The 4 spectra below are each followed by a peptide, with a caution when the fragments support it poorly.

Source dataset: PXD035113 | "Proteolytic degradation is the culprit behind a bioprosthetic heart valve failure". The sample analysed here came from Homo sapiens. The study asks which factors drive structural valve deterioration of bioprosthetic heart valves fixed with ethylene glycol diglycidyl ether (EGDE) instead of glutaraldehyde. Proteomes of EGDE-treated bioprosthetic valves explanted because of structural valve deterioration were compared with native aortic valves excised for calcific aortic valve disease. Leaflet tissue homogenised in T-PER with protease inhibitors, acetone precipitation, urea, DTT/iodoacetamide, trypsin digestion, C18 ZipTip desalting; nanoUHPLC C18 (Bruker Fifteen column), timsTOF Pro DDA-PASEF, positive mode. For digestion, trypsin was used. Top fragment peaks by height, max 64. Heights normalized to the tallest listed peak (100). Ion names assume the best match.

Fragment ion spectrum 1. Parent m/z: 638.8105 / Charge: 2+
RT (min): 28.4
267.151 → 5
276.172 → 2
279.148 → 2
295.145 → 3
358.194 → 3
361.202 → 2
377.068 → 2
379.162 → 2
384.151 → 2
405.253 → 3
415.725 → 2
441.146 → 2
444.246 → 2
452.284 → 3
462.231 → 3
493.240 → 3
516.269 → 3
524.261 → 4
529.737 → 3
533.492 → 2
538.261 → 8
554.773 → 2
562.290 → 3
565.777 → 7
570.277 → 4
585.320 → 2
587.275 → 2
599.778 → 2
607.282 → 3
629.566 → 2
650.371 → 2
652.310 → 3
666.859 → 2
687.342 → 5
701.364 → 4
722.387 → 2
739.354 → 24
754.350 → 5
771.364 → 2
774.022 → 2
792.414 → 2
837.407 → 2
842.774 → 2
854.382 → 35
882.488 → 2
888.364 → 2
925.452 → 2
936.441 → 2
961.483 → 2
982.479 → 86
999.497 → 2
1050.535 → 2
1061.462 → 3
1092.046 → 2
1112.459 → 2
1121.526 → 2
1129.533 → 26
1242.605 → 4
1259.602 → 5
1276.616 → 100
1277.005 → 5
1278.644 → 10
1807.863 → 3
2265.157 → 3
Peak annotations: a2 (267.151), int. FK (276.172), b2 (295.145), y2 (361.202), int. SQY (379.162), y3 (524.261), b4 (538.261), b5-H2O (607.282), y4 (652.310), y5 (739.354), y6 (854.382), y7 (982.479), y8 (1129.533), p (1276.616)
Proposed peptides:
* FFKDSQYWR - secure, 99%
Formula: C62H81N15O15
Source protein: Proteoglycan 4 (PRG4, Q92954)
Measured neutral mass: 1275.606 Da

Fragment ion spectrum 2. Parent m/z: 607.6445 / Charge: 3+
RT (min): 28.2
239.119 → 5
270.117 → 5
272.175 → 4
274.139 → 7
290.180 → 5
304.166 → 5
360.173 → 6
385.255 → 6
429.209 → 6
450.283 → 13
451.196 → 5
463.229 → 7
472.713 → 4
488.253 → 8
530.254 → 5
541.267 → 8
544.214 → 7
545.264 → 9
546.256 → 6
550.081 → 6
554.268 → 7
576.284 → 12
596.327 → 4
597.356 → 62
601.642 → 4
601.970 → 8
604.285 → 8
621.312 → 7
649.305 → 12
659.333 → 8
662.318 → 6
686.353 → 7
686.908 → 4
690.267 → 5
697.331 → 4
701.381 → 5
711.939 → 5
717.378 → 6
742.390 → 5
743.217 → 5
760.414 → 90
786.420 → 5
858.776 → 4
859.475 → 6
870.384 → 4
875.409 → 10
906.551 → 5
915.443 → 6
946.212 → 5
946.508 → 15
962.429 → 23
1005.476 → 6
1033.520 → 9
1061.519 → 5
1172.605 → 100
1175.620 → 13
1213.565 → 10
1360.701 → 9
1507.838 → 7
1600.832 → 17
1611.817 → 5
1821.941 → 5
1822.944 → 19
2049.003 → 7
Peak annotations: b6-H2O(2+) (429.209), y3 (450.283), b3 (463.229), b7-H2O(2+) (472.713), y4 (597.356), p-H2O(3+) (601.642), p-NH3(3+) (601.970), b9-NH3(2+) (604.285), a4 (621.312), b4 (649.305), y5 (760.414), y6 (859.475), b6 (875.409), y7 (946.508), b7 (962.429), b8 (1061.519), y9 (1172.605), y12 (1600.832)
Proposed peptides:
* [Carbamidomethyl]-YKNWPESVYFFKR - favoured, 65%
* YK[Carbamidomethyl]NWPESVYFFKR - outside chance, 20%
The fragments leave the site open.
Source protein: Proteoglycan 4 (PRG4, Q92954)
Measured neutral mass: 1819.912 Da

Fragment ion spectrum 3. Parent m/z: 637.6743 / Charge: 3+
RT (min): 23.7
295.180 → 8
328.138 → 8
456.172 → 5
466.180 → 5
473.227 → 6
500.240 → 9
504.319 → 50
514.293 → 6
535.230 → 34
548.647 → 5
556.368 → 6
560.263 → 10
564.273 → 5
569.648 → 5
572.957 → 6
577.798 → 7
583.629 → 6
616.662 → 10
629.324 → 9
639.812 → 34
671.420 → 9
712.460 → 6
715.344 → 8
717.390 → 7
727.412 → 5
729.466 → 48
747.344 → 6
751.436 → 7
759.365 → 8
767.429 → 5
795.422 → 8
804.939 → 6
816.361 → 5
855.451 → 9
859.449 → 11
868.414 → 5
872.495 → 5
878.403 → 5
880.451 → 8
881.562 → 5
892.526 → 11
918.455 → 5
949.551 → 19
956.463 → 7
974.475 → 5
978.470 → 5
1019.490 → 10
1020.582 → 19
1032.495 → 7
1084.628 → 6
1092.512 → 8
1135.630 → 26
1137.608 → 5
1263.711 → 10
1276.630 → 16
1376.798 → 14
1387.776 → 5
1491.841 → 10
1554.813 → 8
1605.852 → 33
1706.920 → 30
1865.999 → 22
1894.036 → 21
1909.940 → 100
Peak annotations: b8-NH3(2+) (473.227), y4 (504.319), y6 (729.466), b6-NH3 (759.365), y7 (892.526), y8 (949.551), b9 (1019.490), y9 (1020.582), y10 (1135.630), y11 (1263.711), y12 (1376.798), y13 (1491.841), y14 (1605.852), y15 (1706.920)
Proposed peptides:
* [Carbamidomethyl]-FTNDIKDAGYPKPIFK - favoured, 70%
* FTND[Carbamidomethyl]IKDAGYPKPIFK - outside chance, 10%
The fragments leave the site open.
Measured neutral mass: 1910.001 Da

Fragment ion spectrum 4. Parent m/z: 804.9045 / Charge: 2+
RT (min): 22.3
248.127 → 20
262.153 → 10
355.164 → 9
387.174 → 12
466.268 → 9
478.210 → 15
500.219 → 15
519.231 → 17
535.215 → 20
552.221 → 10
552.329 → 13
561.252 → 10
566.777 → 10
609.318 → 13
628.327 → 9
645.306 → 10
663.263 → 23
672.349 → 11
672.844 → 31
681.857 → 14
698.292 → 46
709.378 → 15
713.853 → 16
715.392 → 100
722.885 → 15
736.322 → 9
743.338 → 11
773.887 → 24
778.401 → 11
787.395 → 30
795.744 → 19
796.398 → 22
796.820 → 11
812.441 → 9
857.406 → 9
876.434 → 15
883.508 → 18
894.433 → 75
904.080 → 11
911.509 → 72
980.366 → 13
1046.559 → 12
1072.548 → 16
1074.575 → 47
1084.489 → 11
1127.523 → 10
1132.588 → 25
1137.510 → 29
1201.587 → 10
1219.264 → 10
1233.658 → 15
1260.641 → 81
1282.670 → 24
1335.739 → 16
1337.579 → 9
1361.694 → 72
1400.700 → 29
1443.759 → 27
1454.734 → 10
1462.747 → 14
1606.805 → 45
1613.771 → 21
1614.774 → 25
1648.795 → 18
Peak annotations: y2 (248.127), y4 (478.210), b5 (552.329), b12-H2O(2+) (672.349), b12-NH3(2+) (672.844), y6 (698.292), b6 (715.392), p-NH3(2+) (796.398), b7 (812.441), y8 (894.433), b8 (911.509), b9 (1074.575), b11 (1260.641), b12 (1361.694), b13 (1462.747)
Proposed peptides:
* RPALNYPVYGETTQ - secure, 99%
Formula: C72H109N19O23
Source protein: Proteoglycan 4 (PRG4, Q92954)
Measured neutral mass: 1607.794 Da